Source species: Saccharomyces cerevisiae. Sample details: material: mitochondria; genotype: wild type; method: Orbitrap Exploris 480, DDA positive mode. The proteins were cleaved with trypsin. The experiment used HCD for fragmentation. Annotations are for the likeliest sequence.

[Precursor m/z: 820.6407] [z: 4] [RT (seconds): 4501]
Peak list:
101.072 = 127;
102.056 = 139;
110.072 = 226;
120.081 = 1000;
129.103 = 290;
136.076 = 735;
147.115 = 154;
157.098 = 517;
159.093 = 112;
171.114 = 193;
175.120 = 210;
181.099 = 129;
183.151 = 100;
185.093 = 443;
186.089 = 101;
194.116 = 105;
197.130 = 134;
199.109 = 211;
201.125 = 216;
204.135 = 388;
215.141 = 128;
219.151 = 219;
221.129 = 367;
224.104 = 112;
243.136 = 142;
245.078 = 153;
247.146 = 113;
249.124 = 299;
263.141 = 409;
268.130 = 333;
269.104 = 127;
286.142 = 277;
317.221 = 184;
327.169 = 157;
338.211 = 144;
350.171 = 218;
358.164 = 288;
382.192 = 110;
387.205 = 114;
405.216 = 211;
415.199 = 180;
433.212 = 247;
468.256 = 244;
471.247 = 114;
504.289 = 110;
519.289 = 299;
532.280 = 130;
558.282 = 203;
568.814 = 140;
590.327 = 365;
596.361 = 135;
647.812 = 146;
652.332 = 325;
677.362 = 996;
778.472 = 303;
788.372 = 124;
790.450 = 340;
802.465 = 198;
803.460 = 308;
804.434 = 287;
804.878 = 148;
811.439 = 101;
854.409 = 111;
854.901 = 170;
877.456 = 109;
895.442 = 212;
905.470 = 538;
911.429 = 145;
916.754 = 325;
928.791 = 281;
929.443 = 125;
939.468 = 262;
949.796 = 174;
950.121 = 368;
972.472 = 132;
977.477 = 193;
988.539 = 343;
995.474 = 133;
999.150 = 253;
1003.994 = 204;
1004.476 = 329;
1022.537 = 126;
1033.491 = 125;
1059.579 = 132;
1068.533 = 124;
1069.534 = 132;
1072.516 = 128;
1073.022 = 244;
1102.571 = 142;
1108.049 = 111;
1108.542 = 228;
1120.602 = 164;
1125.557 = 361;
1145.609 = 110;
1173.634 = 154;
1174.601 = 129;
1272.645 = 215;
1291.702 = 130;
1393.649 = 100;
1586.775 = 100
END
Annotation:
120.081  imm(F)
677.362  y7
136.076  imm(Y)
905.470  y9
157.098  a2
185.093  b2
221.129  int(TF-CO)
590.327  y6
1125.557  y11
790.450  y8
268.130  b3-H2O
1004.476  b20++
916.754  y27+++
519.289  y5
249.124  int(TF)
286.142  b3
939.468  y19++
433.212  b4
1073.022  y21++ M+1
1108.542  y11-NH3
110.072  imm(H)
219.151  int(FV-CO)
201.125  int(IS)
1272.645  y12
199.109  int(PT)
405.216  a4
175.120  y1
1003.994  y20++
171.114  int(GI)
415.199  b4-H2O
949.796  y28+++
804.878  y16++
102.056  imm(E)
197.130  int(LT-H2O)
995.474  y20-NH3++
1069.534  y10 M+1
532.280  b5
181.099  int(PT-H2O)
1072.516  y21++
215.141  int(LT)
1068.533  y10
387.205  y8-NH3++
247.146  int(FV)
1108.049  y22++
854.409  y17++
504.289  a5
186.089  int(GGA)
Top hit: SPTFVGDLTM[+15.9949]AHEGIVGGAEFGYDISAGSISR with a sodium ion in place of a proton (+21.982 Da) (unlocalised)
P(correct): 90%
Source protein: Non-selective voltage-gated ion channel 1 (POR1, P04840); Location: 133-164; Organism: Saccharomyces cerevisiae; Neutral mass: 3278.534 Da